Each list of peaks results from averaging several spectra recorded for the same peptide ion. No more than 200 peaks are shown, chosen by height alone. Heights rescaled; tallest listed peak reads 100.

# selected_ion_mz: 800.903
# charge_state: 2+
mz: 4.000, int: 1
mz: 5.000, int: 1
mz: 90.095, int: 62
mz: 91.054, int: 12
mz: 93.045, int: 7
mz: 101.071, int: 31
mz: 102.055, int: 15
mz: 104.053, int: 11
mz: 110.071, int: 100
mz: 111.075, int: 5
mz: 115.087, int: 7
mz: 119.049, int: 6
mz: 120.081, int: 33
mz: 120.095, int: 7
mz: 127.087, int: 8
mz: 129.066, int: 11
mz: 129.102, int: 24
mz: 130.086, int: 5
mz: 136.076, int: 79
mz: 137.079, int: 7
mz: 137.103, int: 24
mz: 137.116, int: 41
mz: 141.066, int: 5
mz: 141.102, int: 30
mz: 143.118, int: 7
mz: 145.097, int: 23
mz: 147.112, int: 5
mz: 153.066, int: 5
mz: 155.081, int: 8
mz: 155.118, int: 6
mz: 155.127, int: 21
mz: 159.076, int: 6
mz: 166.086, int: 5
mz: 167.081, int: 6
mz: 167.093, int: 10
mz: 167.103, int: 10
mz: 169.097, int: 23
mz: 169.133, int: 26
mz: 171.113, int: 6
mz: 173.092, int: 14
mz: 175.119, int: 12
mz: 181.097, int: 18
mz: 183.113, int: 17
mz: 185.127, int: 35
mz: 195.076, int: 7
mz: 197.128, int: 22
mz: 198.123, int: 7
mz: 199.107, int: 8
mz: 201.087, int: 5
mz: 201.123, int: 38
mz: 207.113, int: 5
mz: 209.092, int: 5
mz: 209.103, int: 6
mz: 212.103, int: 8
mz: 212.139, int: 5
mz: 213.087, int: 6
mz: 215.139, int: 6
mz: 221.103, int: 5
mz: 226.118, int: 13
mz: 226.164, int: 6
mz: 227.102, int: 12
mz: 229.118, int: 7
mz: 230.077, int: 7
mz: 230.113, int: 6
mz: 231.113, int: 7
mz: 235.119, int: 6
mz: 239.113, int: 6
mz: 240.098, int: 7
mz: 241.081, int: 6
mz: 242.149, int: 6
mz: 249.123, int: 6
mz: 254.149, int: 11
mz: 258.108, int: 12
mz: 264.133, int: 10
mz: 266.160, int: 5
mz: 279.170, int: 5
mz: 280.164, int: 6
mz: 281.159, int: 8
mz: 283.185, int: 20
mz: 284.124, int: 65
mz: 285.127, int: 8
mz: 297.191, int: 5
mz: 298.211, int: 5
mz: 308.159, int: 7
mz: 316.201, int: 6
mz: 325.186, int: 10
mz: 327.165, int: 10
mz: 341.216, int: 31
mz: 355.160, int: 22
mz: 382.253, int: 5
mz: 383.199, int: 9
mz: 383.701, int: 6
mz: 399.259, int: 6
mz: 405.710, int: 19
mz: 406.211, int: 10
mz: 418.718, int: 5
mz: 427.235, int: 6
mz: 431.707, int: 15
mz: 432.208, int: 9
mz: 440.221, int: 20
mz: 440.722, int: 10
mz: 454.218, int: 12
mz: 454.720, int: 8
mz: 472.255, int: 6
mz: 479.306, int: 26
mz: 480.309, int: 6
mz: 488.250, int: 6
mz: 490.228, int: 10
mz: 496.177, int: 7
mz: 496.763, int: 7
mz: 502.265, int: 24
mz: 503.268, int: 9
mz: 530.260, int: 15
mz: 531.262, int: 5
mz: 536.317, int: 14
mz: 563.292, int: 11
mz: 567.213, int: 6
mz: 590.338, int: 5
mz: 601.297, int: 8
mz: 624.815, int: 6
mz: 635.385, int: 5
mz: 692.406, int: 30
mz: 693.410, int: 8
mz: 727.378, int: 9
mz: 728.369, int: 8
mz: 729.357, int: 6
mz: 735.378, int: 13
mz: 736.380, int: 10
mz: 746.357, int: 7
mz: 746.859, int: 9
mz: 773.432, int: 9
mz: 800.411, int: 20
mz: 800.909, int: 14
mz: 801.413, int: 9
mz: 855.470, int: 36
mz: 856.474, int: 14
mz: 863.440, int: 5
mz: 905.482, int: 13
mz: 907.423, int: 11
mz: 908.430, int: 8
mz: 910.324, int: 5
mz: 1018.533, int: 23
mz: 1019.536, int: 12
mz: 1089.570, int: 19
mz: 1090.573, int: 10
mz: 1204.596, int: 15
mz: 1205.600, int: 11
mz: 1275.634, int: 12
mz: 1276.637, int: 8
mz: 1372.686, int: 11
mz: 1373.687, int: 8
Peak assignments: [(102.055, "a1"), (110.071, "immonium H"), (111.075, "immonium H isotope"), (136.076, "immonium Y"), (137.079, "immonium Y isotope"), (185.127, "y1"), (201.123, "a2"), (229.118, "b2"), (258.108, "ADA internal"), (284.124, "PAD internal"), (285.127, "PAD internal isotope"), (298.211, "y2"), (308.159, "b3-H2O"), (355.160, "PADA internal"), (399.259, "y3"), (536.317, "y4"), (635.385, "y5"), (692.406, "y6"), (693.410, "y6 isotope"), (727.378, "y13-H2O++"), (800.909, "prec++"), (801.413, "prec++ isotope"), (855.470, "y7"), (856.474, "y7 isotope"), (1018.533, "y8"), (1019.536, "y8 isotope"), (1089.570, "y9"), (1090.573, "y9 isotope"), (1204.596, "y10"), (1205.600, "y10 isotope"), (1275.634, "y11"), (1276.637, "y11 isotope"), (1372.686, "y12"), (1373.687, "y12 isotope")]
First choice: EVPADAYYGVHTLR[+10.0083]
Conf.: 0.99
Alternative assignments: none close
Protein match: Aspartate ammonia-lyase (aspA, P0AC38); Position in protein: 16-29; Protein's organism: Escherichia coli

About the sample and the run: Species sampled: Escherichia coli. Fragmented using HCD.